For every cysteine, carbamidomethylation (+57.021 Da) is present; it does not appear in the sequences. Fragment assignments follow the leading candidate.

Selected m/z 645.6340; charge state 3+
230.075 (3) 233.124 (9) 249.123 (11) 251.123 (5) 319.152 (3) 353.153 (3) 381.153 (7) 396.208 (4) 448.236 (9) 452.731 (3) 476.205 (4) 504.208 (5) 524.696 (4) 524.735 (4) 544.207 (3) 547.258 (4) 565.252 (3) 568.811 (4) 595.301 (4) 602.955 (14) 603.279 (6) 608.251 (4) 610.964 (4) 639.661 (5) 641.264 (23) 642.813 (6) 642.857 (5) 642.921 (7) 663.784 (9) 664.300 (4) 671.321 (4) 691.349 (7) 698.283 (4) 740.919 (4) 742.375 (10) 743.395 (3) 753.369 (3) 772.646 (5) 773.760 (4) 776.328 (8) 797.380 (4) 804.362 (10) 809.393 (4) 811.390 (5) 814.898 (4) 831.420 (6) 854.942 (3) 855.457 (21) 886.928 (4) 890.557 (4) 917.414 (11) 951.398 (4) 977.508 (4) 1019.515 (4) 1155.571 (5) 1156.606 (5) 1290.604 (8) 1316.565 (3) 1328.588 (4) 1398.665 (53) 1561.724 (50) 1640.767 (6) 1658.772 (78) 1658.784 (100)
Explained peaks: 249.123 [a2+], 381.153 [int. GGEH], 448.236 [y4+], 504.208 [int. PYGGE], 595.301 [y5+], 641.264 [int. PYGGEH], 642.813 [y10++], 671.321 [y11++], 742.375 [y6+], 855.457 [y7+], 1155.571 [y9+], 1398.665 [y12+], 1561.724 [y13+], 1640.767 [y14-H2O+], 1658.784 [y14+]
Potential peptides: {"EFPYGGEHYIFFDSVK": "secure"}
Molecular formula: C94H123N19O26
Error: -4.4 ppm
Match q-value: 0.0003
Measured neutral mass: 1933.880 Da

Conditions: The biological source of the sample is Mus musculus. Sample details: material: sperm from caudal epididymis; time: 8 weeks old; multiplexed genotypes: Tmem232 knockout and wild type. The protease used was trypsin. The measurements were made on timsTOF Pro. The software merged each recognised isotope cluster into one peak at charge 1.